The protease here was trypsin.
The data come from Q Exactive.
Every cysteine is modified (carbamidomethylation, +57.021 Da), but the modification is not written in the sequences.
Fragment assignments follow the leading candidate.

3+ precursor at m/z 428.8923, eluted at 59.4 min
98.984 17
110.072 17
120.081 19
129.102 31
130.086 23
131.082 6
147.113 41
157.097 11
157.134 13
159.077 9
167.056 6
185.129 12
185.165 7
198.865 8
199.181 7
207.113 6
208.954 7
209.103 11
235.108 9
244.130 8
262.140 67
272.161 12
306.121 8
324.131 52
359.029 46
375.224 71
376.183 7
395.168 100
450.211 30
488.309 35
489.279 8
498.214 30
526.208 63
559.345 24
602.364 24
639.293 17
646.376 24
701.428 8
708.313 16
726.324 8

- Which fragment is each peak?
  147.113: y1 | 262.140: y2 | 375.224: y3 | 488.309: y4 | 559.345: y5 | 646.376: y6 | 324.131: b3 | 395.168: b4 | 526.208: b5 | 639.293: b6 | 726.324: b7 | 129.102: y1-H2O | 130.086: y1-NH3 | 244.130: y2-H2O | 306.121: b3-H2O | 708.313: b7-H2O | 159.077: a2 | 498.214: a5 | 157.134: int AI-CO | 185.129: int AI | 209.103: int AH | 272.161: int LSA | 110.072: imm(H)

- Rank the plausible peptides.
  DAHAMLSAILDK
How sure: very strong, 99%

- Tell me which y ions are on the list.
  y1, y2, y3, y4, y5 and y6.

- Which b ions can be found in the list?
  b3, b4, b5, b6 and b7.